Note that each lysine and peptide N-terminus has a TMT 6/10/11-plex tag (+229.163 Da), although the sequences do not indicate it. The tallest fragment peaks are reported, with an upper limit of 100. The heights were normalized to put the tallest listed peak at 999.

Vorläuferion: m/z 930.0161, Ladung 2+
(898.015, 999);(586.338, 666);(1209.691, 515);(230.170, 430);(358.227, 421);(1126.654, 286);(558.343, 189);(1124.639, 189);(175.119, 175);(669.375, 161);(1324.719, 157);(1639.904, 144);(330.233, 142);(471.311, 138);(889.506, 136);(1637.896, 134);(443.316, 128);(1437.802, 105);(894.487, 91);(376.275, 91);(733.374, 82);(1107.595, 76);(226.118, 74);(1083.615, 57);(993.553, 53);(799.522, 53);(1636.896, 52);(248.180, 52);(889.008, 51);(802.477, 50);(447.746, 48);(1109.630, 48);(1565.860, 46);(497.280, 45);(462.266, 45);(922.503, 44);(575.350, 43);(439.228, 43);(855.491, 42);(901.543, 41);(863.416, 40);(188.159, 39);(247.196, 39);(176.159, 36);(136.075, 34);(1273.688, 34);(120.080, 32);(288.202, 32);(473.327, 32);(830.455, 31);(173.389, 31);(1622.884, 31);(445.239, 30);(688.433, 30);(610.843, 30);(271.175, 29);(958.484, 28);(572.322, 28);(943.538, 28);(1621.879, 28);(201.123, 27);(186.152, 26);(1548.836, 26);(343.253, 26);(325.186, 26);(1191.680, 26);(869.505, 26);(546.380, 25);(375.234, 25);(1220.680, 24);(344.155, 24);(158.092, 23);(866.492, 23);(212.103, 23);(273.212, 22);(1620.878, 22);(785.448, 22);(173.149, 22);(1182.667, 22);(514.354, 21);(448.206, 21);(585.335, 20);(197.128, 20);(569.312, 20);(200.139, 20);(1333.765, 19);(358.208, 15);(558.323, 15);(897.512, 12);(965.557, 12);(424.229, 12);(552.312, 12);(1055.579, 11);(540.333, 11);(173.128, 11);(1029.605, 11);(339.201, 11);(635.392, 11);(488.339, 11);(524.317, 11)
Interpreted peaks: y1 175.119 | y2 288.202 | y3 375.234 | y4 462.266 | y5 575.350 | y6 688.433 | y7 802.477 | y8 901.543 | y9 1029.605 | y10 1126.654 | y11 1273.688 | b1 358.227 | b2 471.311 | b3 586.338 | b4 733.374 | b6 958.484 | y1-NH3 158.092 | y2-NH3 271.175 | y3-NH3 358.208 | y4-NH3 445.239 | y5-NH3 558.323 | y7-NH3 785.448 | y10-NH3 1109.630 | y11-CH4SO 1209.691 | y12-CH4SO 1324.719 | y13-CH4SO 1437.802 | b3-NH3 569.312 | b4-CH4SO 669.375 | b6-CH4SO 894.487 | b7-CH4SO 993.553 | b8-CH4SO 1107.595 | b9-CH4SO 1220.680 | b10-CH4SO 1333.765 | a1 330.233 | a2 443.316 | a3 558.343 | p-CH4SO(2+) 898.015 | internal-PQV 325.186 | internal-PQVN 439.228 | internal-PQVNI 552.312 | whole tag 230.170
Proposed peptides:
1. QIDM[Oxidation]PQVNILSSLR [confident]
Elemental formula: C77[13C]4H140N21[15N]O25S | Calculated mass: 1858.0185 Da | Precursor error: -0.5 ppm | Explained intensity: 71% | Backbone bonds with an ion: 13 of 13 | Protein match: GH21490p (Dmel\CG6484, Q7K3P6) | Location: 229-242

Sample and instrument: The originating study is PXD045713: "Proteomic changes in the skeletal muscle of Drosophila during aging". Species: Drosophila melanogaster. Sample conditions: run type: fraction series; strain: w1118; material: thorax (skeletal muscle), male; mixed conditions: age 1 week and 8 weeks; fraction: 2. Digestion enzyme: trypsin. For these measurements the instrument was Orbitrap Fusion and fragmentation was done by HCD.